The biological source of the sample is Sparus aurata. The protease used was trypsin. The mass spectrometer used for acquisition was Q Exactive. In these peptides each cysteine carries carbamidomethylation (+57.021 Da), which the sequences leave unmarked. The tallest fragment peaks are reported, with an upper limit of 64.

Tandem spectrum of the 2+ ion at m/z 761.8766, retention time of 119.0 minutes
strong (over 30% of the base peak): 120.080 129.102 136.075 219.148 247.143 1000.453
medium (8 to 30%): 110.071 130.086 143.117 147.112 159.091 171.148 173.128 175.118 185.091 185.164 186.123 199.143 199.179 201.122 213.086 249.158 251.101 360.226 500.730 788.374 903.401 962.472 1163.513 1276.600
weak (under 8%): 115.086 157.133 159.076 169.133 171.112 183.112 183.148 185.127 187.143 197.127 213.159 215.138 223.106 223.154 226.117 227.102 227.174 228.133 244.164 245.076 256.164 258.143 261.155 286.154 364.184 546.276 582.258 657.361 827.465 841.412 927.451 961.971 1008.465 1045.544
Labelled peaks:
- 175.118: y1
- 546.276: y4
- 788.374: y6
- 903.401: y7
- 1000.453: y8
- 500.730: y8++
- 1163.513: y9
- 582.258: y9++
- 1276.600: y10
- 247.143: b2
- 360.226: b3
- 219.148: a2
- 185.091: int PD-CO
- 185.164: int VL-CO
- 213.086: int PD
- 213.159: int VL
- 120.080: imm(F)
- 136.075: imm(Y)
- 159.091: imm(W)
Proposed peptide: FVLYPDQNGQWR, probability 99%
Mods: none
Chemical formula: C71H99N19O19
Calculated monoisotopic mass: 1521.7365 Da
Explained intensity: 56%
Backbone bonds with an ion: 7 of 11
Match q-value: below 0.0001
Taxon: Sparus aurata
Neutral mass: 1521.739 Da
Likely co-fragmented peptide: SYLLSMGIANPVTR, charge 2, m/z 761.41; its peaks: b2 251.101, b3 364.184, y6 657.361, y8 827.465, y10 1045.544